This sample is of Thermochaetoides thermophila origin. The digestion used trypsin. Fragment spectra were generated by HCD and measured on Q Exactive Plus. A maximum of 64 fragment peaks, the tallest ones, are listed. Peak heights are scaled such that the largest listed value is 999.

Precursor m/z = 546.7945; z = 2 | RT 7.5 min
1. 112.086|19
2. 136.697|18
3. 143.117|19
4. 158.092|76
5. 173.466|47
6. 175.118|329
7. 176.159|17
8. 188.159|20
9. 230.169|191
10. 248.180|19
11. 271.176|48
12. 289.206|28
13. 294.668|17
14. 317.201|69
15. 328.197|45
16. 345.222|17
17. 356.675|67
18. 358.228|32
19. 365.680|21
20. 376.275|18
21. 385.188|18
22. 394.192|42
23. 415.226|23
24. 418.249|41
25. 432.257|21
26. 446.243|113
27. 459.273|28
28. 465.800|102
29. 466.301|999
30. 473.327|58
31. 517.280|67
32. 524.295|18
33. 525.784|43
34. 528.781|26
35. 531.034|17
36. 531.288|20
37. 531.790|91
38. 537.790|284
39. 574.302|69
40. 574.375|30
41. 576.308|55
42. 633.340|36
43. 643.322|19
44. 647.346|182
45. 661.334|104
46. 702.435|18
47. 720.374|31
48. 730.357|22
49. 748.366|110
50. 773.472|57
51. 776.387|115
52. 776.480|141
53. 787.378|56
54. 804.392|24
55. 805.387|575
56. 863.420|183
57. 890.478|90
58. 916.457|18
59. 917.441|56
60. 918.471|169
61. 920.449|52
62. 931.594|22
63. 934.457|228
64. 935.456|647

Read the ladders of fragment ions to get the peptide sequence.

The neutral mass of the precursor (m/z 546.7945, 2+) is 1091.574 Da.

The y series goes from the C-terminus, and its starting value is water plus a proton (19.018):
y1 175.118: +156.100 = R
y3 345.222: +170.104 = a gap that fits A + V, or G + L/I (order open)
y4 432.257: +87.035 = S
y6 576.308: +144.051 = a gap that fits G + S (order open)
y7 647.346: +71.038 = A
y8 776.387: +129.041 = E
Gap between the last y ion and the whole peptide (MH+): 316.19 = S with the terminal +229.16

The b series goes from the N-terminus, and its starting value is a proton (1.007):
b1 317.201: +316.194 = S with the terminal +229.16
b2 446.243: +129.042 = E
b3 517.280: +71.037 = A
b4 574.302: +57.022 = G
b5 661.334: +87.032 = S
b6 748.366: +87.032 = S
b7 805.387: +57.021 = G
b8 918.471: +113.084 = L/I
MH+ less water exceeds the last b ion by 156.10, corresponding to R

[TMT6plex]-SEAGSSGIR is the matched peptide, and its calculated mass is 1091.577 Da. The ladders do not distinguish L from I.

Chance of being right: 0.99
Ions assigned: 112.086 imm(R-NH3); 158.092 y1-NH3; 175.118 y1; 230.169 tag ion; 271.176 y2-NH3; 289.206 a1; 317.201 b1; 328.197 y3-NH3; 345.222 y3; 415.226 y4-NH3; 418.249 a2; 432.257 y4; 446.243 b2; 517.280 b3; 537.790 parent-H2O++; 574.302 b4; 576.308 y6; 633.340 a5; 643.322 b5-H2O; 647.346 y7; 661.334 b5; 720.374 a6; 730.357 b6-H2O; 748.366 b6; 776.387 y8; 787.378 b7-H2O; 805.387 b7; 890.478 a8; 918.471 b8